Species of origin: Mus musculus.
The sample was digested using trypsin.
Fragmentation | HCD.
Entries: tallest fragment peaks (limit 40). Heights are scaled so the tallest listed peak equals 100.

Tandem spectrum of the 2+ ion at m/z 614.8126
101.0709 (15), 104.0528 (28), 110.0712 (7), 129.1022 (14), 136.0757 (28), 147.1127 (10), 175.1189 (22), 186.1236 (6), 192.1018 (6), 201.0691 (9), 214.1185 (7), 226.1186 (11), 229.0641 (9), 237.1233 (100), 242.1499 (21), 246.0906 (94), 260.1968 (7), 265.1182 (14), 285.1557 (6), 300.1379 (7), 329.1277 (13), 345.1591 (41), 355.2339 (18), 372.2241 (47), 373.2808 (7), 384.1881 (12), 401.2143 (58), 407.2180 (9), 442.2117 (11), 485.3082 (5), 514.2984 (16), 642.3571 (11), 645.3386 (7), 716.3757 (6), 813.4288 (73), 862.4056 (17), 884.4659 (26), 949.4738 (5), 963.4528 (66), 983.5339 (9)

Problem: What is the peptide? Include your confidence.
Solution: MNVAPAC[Carbamidomethyl]LPQK
Certainty: near certain, 99%

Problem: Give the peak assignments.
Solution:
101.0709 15 imm Q
104.0528 28 imm M
110.0712 7 none
129.1022 14 y1-H2O
136.0757 28 none
147.1127 10 y1
175.1189 22 none
186.1236 6 internal NV-CO
192.1018 6 none
201.0691 9 none
214.1185 7 internal NV
226.1186 11 internal PQ
229.0641 9 b2-NH3
237.1233 100 none
242.1499 21 none
246.0906 94 b2
260.1968 7 none
265.1182 14 none
285.1557 6 internal NVA
300.1379 7 none
329.1277 13 internal PAC[Carbamidomethyl]
345.1591 41 b3
355.2339 18 none
372.2241 47 y3
373.2808 7 none
384.1881 12 none
401.2143 58 none
407.2180 9 y7(2+)
442.2117 11 internal PAC[Carbamidomethyl]L
485.3082 5 y4
514.2984 16 none
642.3571 11 none
645.3386 7 y5
716.3757 6 y6
813.4288 73 y7
862.4056 17 none
884.4659 26 y8
949.4738 5 none
963.4528 66 none
983.5339 9 y9

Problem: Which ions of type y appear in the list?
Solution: y1, y3, y4, y5, y6, y7, y8 and y9.

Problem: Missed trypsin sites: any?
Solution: None.

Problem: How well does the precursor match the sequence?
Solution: Calculated m/z: 614.8125; error: +0.2 ppm.